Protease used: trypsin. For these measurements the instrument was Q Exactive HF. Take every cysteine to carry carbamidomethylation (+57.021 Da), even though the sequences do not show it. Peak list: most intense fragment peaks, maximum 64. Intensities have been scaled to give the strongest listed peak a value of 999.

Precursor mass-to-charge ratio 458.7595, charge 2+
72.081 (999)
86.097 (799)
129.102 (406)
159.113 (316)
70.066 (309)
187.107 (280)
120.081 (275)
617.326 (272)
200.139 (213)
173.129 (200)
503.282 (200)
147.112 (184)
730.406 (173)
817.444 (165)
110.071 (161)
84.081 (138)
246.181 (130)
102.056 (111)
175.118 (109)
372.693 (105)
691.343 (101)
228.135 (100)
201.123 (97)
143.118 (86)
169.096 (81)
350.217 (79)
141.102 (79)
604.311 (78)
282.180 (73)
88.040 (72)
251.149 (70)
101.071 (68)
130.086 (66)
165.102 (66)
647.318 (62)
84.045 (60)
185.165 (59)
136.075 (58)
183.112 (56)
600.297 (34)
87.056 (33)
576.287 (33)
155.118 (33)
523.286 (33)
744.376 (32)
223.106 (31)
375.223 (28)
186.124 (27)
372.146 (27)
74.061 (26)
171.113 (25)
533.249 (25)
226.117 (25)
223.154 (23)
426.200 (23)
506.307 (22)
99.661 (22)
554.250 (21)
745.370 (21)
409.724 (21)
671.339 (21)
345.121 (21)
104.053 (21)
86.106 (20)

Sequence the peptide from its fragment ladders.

The precursor sits at m/z 458.7595 with charge 2+, so the neutral mass is 915.504 Da.

Stepping through the y ions from the C-terminus, beginning from water plus a proton (19.018):
y1 147.112: +128.094 = K
y2 246.181: +99.069 = V
y3 375.223: +129.042 = E
y ion 503.282: +128.059 = a gap consistent with Q, or A + G
y ion 617.326: +114.044 = N
y ion 730.406: +113.080 = L/I
y ion 817.444: +87.038 = S
MH+ exceeds the last y ion by 99.07, corresponding to V

From the N-terminus, the b series, with one proton (1.007) as its origin:
b2 187.107: +186.100 = a gap consistent with S + V
b ion 671.339: +484.232 = a gap (residues unknown)
Last b -> MH+ - H2O (whole peptide): 227.16 = a gap consistent with K + V

Putting the steps together: VSLN(128.059 Da)EVK. This is not a full sequence. Read L as L or I.

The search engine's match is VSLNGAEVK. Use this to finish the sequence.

128.059 = GA (calculated 128.059)
Total: 915.503 Da calculated, 915.504 Da from the precursor.

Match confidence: 0.99
Peak assignments:
147.112 → y1
246.181 → y2
375.223 → y3
503.282 → y5
617.326 → y6
730.406 → y7
817.444 → y8
187.107 → b2
671.339 → b7
129.102 → y1-H2O
130.086 → y1-NH3
600.297 → y6-NH3
169.096 → b2-H2O
282.180 → b3-H2O
159.113 → a2
173.129 → int SL-CO
183.112 → int SL-H2O
200.139 → int LN-CO
201.123 → int SL
228.135 → int LN
72.081 → imm V
84.045 → imm E-H2O
84.081 → imm K-NH3
86.097 → imm L/I
87.056 → imm N
102.056 → imm E